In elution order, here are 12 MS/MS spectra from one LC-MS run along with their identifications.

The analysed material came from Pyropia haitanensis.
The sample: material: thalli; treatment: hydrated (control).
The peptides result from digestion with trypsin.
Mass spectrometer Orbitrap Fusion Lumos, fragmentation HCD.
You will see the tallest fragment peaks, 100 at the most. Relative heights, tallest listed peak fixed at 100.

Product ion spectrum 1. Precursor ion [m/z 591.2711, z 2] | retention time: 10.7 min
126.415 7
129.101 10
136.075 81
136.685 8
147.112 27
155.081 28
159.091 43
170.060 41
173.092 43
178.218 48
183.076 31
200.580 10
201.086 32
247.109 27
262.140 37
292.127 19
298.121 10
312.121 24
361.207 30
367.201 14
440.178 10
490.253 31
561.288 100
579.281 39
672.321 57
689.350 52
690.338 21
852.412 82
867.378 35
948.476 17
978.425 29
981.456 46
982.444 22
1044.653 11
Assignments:
| m/z | ion |
|---|---|
| 129.101 | y1-H2O+ |
| 136.075 | Imm-Y |
| 147.112 | y1+ |
| 173.092 | a2+ |
| 183.076 | b2-H2O+ |
| 201.086 | b2+ |
| 262.140 | y2+ |
| 292.127 | internal YQ |
| 312.121 | b3-H2O+ |
| 361.207 | y3+ |
| 490.253 | y4+ |
| 561.288 | y5+ |
| 672.321 | y6-NH3+ |
| 689.350 | y6+ |
| 852.412 | y7+ |
| 981.456 | y8+ |
Rank 1: EAEYQAEVDK
Reliability: secure
Other candidates: none close
Modified residues: none | Molecular formula: C50H76N12O21 | Neutral mass: 1180.528 Da

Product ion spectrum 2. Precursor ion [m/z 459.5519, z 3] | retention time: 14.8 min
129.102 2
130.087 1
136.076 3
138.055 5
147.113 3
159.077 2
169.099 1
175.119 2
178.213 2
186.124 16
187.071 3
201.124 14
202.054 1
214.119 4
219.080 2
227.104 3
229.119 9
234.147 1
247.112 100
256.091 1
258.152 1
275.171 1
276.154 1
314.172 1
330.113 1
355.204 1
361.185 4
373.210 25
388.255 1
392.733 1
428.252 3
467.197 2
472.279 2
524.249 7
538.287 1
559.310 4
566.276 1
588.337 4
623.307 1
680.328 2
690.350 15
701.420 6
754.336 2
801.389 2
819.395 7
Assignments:
| m/z | ion |
|---|---|
| 136.076 | Imm-Y |
| 175.119 | y1+ |
| 361.185 | y3+ |
| 467.197 | b5+ |
| 524.249 | y4+ |
| 566.276 | b6+ |
| 623.307 | y5+ |
| 680.328 | y6+ |
| 754.336 | b8+ |
Rank 1: GSNHAVMGVYADR
Reliability: probable
Other candidates: none close
Modified residues: none | Molecular formula: C57H89N19O19S | Neutral mass: 1375.634 Da

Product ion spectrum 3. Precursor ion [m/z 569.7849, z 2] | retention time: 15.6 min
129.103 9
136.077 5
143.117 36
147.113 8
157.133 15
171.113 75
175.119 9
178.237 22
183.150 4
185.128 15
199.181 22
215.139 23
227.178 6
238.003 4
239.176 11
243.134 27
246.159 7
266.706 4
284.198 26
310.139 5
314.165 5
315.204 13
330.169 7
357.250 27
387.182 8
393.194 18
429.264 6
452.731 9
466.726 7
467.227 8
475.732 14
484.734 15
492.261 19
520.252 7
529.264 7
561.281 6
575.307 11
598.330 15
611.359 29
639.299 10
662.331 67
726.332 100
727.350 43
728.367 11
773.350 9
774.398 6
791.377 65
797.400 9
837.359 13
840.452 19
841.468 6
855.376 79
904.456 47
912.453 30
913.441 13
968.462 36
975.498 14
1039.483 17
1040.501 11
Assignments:
| m/z | ion |
|---|---|
| 143.117 | a2+ |
| 157.133 | internal AL-CO |
| 171.113 | b2+ |
| 175.119 | y1+ |
| 185.128 | internal AL |
| 215.139 | internal LE-CO |
| 243.134 | internal LE |
| 246.159 | y2+ |
| 284.198 | b3+ |
| 330.169 | internal LES |
| 393.194 | y3+ |
| 452.731 | y8-CH4SO++ |
| 475.732 | y8-H2O++ |
| 484.734 | y8++ |
| 492.261 | y4+ |
| 520.252 | y9++ |
| 561.281 | p-NH3++ |
| 639.299 | y5+ |
| 662.331 | y6-CH4SO+ |
| 726.332 | y6+ |
| 728.367 | b7-H2O+ |
| 791.377 | y7-CH4SO+ |
| 837.359 | y7-H2O+ |
| 855.376 | y7+ |
| 904.456 | y8-CH4SO+ |
| 968.462 | y8+ |
| 975.498 | y9-CH4SO+ |
| 1039.483 | y9+ |
Rank 1: VALESM[Oxidation]VM[Oxidation]AR
Reliability: secure
Other candidates: none close
Modified residues: oxidation on M6 and oxidation on M8 | Molecular formula: C46H83N13O16S2 | Neutral mass: 1137.555 Da

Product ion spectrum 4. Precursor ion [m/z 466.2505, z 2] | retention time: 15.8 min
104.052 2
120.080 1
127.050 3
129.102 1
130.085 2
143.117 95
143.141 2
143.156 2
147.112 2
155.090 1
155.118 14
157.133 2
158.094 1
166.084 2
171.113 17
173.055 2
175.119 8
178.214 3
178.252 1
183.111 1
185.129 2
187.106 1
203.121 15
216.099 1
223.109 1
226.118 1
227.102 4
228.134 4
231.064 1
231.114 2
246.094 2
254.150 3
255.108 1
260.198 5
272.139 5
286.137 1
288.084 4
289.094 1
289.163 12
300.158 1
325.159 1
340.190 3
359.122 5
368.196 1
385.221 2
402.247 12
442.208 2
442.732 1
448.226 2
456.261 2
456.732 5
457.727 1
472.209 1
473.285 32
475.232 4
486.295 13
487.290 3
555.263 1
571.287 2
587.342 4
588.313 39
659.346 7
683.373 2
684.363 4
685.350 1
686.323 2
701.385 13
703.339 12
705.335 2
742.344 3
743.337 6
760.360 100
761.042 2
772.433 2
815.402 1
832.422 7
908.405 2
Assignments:
| m/z | ion |
|---|---|
| 104.052 | Imm-M |
| 129.102 | y1-H2O+ |
| 130.085 | y1-NH3+ |
| 147.112 | y1+ |
| 203.121 | a2+ |
| 231.114 | b2+ |
| 260.198 | y2+ |
| 486.295 | y4+ |
| 587.342 | y5+ |
| 683.373 | y6-H2O+ |
| 684.363 | y6-NH3+ |
| 701.385 | y6+ |
| 815.402 | y7-NH3+ |
| 832.422 | y7+ |
Rank 1: VMNTPEIK
Reliability: probable
Other candidates: none close
Modified residues: none | Molecular formula: C40H70N10O13S | Neutral mass: 930.486 Da

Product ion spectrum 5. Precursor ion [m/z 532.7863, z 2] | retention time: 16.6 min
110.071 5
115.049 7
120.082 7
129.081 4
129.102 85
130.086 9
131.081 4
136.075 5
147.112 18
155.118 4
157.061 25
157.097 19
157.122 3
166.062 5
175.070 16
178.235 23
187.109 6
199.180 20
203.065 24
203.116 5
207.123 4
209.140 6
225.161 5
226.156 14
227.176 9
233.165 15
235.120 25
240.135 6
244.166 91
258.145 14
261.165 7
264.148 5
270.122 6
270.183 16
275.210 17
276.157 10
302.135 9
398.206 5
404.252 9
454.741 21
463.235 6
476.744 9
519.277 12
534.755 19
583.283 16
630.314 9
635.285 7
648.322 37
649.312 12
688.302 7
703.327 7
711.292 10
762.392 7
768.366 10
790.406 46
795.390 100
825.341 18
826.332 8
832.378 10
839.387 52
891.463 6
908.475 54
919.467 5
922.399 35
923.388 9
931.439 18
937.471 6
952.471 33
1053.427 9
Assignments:
| m/z | ion |
|---|---|
| 120.082 | Imm-F |
| 129.102 | a2+ |
| 130.086 | y1-NH3+ |
| 147.112 | y1+ |
| 157.097 | b2+ |
| 270.183 | b3+ |
| 275.210 | y2+ |
| 398.206 | y6++ |
| 404.252 | y3+ |
| 454.741 | y7++ |
| 519.277 | y4+ |
| 630.314 | y5-H2O+ |
| 648.322 | y5+ |
| 795.390 | y6+ |
| 891.463 | y7-NH3+ |
| 908.475 | y7+ |
Rank 1: GVLFEDEKK
Reliability: secure
Other candidates: none close
Modified residues: none | Molecular formula: C48H77N11O16 | Neutral mass: 1063.558 Da

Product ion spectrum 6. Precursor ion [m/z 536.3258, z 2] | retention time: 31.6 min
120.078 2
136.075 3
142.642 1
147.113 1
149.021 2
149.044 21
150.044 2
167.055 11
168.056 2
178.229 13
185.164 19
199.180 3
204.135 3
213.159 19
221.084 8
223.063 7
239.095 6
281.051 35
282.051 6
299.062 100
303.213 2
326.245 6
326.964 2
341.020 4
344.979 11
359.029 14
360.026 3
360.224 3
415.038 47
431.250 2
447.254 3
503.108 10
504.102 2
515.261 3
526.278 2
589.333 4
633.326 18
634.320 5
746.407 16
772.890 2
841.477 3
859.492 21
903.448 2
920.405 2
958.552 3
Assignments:
| m/z | ion |
|---|---|
| 147.113 | y1+ |
| 185.164 | a2+ |
| 204.135 | y2+ |
| 213.159 | b2+ |
| 326.245 | b3+ |
| 360.224 | y4+ |
| 447.254 | y5+ |
| 633.326 | y7+ |
| 746.407 | y8+ |
| 841.477 | y9-H2O+ |
| 859.492 | y9+ |
| 958.552 | y10+ |
Rank 1: IVILGESGVGK
Reliability: secure
Other candidates: none close
Modified residues: none | Molecular formula: C48H86N12O15 | Neutral mass: 1070.637 Da

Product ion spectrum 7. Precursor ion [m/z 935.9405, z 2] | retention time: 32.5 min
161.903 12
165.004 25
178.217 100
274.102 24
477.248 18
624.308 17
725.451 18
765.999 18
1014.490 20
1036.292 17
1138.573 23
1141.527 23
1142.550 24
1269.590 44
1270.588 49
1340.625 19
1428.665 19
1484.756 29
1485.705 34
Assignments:
| m/z | ion |
|---|---|
| 274.102 | b3+ |
| 624.308 | y5+ |
| 1141.527 | y9+ |
| 1269.590 | y11+ |
| 1270.588 | y11+ 13C |
| 1340.625 | y12+ |
Rank 1: SEGLGSAGAQNQFFSNTR
Reliability: probable
Other candidates: none close
Modified residues: none | Molecular formula: C78H119N25O29 | Neutral mass: 1869.866 Da

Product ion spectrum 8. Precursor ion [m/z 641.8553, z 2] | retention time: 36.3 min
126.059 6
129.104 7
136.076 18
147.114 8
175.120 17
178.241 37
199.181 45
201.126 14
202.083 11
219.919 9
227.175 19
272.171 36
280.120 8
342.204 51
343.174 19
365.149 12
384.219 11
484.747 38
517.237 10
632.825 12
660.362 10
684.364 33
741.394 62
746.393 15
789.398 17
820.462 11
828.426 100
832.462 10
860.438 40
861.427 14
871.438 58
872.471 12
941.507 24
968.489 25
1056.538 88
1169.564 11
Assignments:
| m/z | ion |
|---|---|
| 175.120 | y1+ |
| 199.181 | a2+ |
| 201.126 | internal LS |
| 227.175 | b2+ |
| 272.171 | y2+ |
| 342.204 | b3+ |
| 684.364 | y6+ |
| 741.394 | y7+ |
| 828.426 | y8+ |
| 941.507 | y9+ |
| 1056.538 | y10+ |
Rank 1: LLDLSGPSVEPR
Reliability: secure
Other candidates: none close
Modified residues: none | Molecular formula: C56H95N15O19 | Neutral mass: 1281.696 Da

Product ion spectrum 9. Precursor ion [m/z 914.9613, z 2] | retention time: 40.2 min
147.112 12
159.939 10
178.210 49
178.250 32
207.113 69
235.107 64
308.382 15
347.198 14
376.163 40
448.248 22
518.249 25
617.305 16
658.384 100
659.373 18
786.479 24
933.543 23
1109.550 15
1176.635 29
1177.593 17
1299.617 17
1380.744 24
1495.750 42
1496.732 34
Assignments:
| m/z | ion |
|---|---|
| 147.112 | y1+ |
| 207.113 | a2+ |
| 235.107 | b2+ |
| 347.198 | y3+ |
| 448.248 | y4+ |
| 658.384 | y6+ |
| 786.479 | y7+ |
| 933.543 | y8+ |
| 1176.635 | y10+ |
| 1380.744 | y12+ |
| 1495.750 | y13+ |
Rank 1: AYVDGFENFKPITAEK
Reliability: secure
Other candidates: none close
Modified residues: none | Molecular formula: C85H125N19O26 | Neutral mass: 1827.908 Da

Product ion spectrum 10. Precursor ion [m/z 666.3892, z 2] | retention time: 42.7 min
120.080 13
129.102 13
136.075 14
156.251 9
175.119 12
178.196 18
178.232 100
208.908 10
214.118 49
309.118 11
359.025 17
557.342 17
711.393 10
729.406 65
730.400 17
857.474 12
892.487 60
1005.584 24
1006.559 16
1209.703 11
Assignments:
| m/z | ion |
|---|---|
| 136.075 | Imm-Y |
| 175.119 | y1+ |
| 214.118 | b2+ |
| 557.342 | y5+ |
| 892.487 | y8+ |
| 1005.584 | y9+ |
Rank 1: VNILYTAPTALR
Reliability: probable
Other candidates: none close
Modified residues: none | Molecular formula: C61H102N16O17 | Neutral mass: 1330.764 Da

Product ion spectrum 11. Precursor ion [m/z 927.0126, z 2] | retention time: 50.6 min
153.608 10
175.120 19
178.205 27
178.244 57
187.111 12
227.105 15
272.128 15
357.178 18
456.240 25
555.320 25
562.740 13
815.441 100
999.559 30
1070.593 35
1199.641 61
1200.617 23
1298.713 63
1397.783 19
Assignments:
| m/z | ion |
|---|---|
| 175.120 | y1+ |
| 272.128 | b3+ |
| 357.178 | internal GDLA |
| 456.240 | b5+ |
| 555.320 | b6+ |
| 815.441 | y9+ |
| 999.559 | y11+ |
| 1070.593 | y12+ |
| 1199.641 | y13+ |
| 1298.713 | y14+ |
| 1397.783 | y15+ |
Rank 1: VGDLAVVEAALPSGVSGGVR
Reliability: probable
Other candidates: none close
Modified residues: none | Molecular formula: C80H137N23O27 | Neutral mass: 1852.011 Da

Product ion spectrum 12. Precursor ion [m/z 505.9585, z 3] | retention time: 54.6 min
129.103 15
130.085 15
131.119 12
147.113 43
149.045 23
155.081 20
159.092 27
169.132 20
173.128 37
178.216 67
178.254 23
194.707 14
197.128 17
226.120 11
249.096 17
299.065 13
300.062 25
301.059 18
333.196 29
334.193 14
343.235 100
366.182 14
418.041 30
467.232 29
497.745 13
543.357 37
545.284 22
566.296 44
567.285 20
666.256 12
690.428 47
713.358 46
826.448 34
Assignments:
| m/z | ion |
|---|---|
| 129.103 | y1-H2O+ |
| 130.085 | y1-NH3+ |
| 147.113 | y1+ |
| 173.128 | a2+ |
| 197.128 | internal PV |
| 343.235 | y3+ |
| 467.232 | b4+ |
| 543.357 | y5+ |
| 566.296 | b5+ |
| 690.428 | y6+ |
| 713.358 | b6+ |
| 826.448 | b7+ |
Rank 1: SLEHVFLFSIPVK
Reliability: secure
Other candidates: none close
Modified residues: none | Molecular formula: C74H114N16O18 | Neutral mass: 1514.854 Da